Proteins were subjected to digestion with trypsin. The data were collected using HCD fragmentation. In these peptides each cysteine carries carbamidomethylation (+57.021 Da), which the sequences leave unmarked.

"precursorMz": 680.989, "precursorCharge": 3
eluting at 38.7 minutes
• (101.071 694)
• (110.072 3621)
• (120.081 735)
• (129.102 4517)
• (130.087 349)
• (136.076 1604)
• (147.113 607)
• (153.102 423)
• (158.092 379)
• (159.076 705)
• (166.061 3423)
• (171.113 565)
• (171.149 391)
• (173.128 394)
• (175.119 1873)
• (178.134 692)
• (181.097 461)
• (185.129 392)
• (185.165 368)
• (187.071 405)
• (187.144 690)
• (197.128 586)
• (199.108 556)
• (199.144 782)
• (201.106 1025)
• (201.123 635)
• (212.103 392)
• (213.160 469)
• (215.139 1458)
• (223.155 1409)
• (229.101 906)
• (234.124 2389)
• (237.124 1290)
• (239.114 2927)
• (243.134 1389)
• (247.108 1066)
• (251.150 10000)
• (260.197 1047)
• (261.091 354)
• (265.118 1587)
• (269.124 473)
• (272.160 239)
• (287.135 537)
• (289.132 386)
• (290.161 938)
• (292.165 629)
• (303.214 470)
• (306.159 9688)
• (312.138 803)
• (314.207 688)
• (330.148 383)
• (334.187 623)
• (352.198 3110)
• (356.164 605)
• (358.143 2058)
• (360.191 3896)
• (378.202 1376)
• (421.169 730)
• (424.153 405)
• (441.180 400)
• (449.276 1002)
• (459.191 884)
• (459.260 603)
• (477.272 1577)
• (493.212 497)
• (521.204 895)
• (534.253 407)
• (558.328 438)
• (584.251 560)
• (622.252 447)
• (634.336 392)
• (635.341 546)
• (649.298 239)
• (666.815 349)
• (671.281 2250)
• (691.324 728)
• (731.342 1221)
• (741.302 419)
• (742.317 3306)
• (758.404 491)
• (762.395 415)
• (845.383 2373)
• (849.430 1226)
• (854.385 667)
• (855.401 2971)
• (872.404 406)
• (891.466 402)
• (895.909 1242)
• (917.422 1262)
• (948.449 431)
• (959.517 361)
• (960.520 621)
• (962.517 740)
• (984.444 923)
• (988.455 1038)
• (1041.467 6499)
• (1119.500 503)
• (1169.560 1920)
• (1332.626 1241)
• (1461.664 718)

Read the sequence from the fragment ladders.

The uncharged mass of the precursor at m/z 680.989 (3+) is 2039.945 Da.

y ladder, read from the C-terminal end, beginning with water plus a proton (19.018):
y1 175.119: +156.101 = R
y2 306.159: +131.040 = M
y4 584.251: +278.092 = a gap that may be D + Y, or F + M, or M + M(+15.99) (this step gives no order)
y5 671.281: +87.030 = S
y6 742.317: +71.036 = A
y7 855.401: +113.084 = L/I
y8 984.444: +129.043 = E
y9 1041.467: +57.023 = G
y10 1169.560: +128.093 = K
y11 1332.626: +163.066 = Y
y12 1461.664: +129.038 = E
Remaining mass between the last y ion and MH+: 579.29 = a stretch that the mass alone does not identify

b series, N-terminal residue first, counted from a proton (1.007):
b2 251.150: +250.143 = a gap that may be H + L/I (this step gives no order)
b3 352.198: +101.048 = T
b? 872.404: +520.206 = a stretch that the mass alone does not identify

From b 352.198, y 1461.664 and the neutral mass: 228.10 = a gap that may be D + L/I, or E + V, or M + P, or N + N (this step gives no order)

The steps fix [gap 250.143]T[gap 228.10]EYKGELAS[gap 278.092]MR, where a mass stands for residues that they leave open. I and L are not distinguished.

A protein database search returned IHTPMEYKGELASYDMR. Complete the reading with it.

250.143 = IH (calculated 250.143)
228.10 = PM (calculated 228.093)
278.092 = YD (calculated 278.090)
The whole peptide comes to 2039.944 Da, against 2039.945 measured.

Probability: 99%
Fragment annotation: 110.072 imm(H); 136.076 imm(Y); 158.092 y1-17; 159.076 int(AS); 171.113 int(TP-28); 175.119 y1; 181.097 int(TP-18); 185.129 int(LA); 187.071 int(GE); 199.108 int(TP); 201.106 int(PM-28); 215.139 int(EL-28); 223.155 a2; 229.101 int(PM); 239.114 int(HT); 243.134 int(EL); 251.150 b2; 261.091 int(ME); 272.160 int(LAS); 289.132 y2-17; 292.165 int(YK); 306.159 y2; 312.138 int(TPM-18); 330.148 int(TPM); 334.187 b3-18; 352.198 b3; 358.143 int(PME); 424.153 int(MEY); 459.191 int(TPME); 521.204 int(PMEY); 584.251 y4; 649.298 int(PMEYK); 666.815 y11^2; 671.281 y5; 691.324 b6-18; 731.342 y12^2; 742.317 y6; 845.383 y14^2; 854.385 b7-18; 855.401 y7; 872.404 b7; 895.909 y15^2; 984.444 y8; 1041.467 y9; 1169.560 y10; 1332.626 y11; 1461.664 y12